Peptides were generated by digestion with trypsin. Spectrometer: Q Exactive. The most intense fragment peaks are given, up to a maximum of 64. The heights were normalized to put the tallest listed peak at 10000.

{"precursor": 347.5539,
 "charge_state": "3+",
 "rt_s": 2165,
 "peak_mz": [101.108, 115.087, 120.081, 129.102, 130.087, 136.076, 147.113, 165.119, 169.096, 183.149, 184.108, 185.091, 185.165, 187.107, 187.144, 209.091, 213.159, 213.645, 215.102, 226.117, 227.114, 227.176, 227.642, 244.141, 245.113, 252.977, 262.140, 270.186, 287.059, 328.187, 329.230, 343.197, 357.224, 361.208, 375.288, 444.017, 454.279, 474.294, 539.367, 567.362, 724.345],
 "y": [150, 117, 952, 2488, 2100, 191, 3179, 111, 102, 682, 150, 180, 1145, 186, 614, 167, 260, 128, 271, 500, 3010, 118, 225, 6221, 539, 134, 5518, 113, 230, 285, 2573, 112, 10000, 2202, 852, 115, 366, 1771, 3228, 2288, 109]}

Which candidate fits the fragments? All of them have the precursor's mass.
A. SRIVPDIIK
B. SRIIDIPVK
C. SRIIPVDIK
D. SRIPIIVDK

Answer: D
Compare the matched b and y ions: 4 for A, 3 for B, 5 for C and 9 for D.

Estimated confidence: 0.99
Ions assigned: 101.108 is imm. K; 129.102 is y1-H2O; 130.087 is y1-NH3; 147.113 is y1; 185.165 is internal-IV-CO; 187.107 is internal-VD-CO; 213.159 is internal-IV; 215.102 is internal-VD; 227.114 is b2-NH3; 227.176 is internal-II; 227.642 is b4++; 244.141 is b2; 245.113 is y2-NH3; 262.140 is y2; 328.187 is internal-IVD; 329.230 is a3; 343.197 is y3-H2O; 357.224 is b3; 361.208 is y3; 454.279 is b4; 474.294 is y4; 539.367 is a5; 567.362 is b5